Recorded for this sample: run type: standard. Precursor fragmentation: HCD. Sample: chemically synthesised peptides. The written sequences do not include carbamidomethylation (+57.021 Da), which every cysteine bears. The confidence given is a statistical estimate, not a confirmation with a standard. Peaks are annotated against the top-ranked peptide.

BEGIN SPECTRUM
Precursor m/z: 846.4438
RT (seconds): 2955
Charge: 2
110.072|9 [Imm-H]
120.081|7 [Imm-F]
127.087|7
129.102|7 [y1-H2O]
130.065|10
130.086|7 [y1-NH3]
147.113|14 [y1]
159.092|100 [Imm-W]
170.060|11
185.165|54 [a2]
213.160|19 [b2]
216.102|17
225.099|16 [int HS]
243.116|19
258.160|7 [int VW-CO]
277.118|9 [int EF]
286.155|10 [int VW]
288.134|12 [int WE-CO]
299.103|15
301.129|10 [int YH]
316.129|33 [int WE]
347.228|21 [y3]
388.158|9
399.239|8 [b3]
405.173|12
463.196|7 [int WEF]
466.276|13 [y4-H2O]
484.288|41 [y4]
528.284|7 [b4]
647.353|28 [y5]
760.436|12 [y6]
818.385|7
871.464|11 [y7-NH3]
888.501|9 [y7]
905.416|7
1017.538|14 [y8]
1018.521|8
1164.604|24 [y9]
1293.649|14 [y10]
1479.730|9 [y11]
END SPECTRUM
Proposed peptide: IVWEFEQLYHSLK
Confidence: very high
Lower-ranked matches: n/a
Modifications: none
Chemical formula: C82H118N18O21
Calculated monoisotopic mass: 1690.8719 Da
Intensity explained: 81%
Backbone bonds with an ion: 10 of 12
Measured neutral mass: 1690.873 Da
Order taken from the database: I1-V2, S11-L12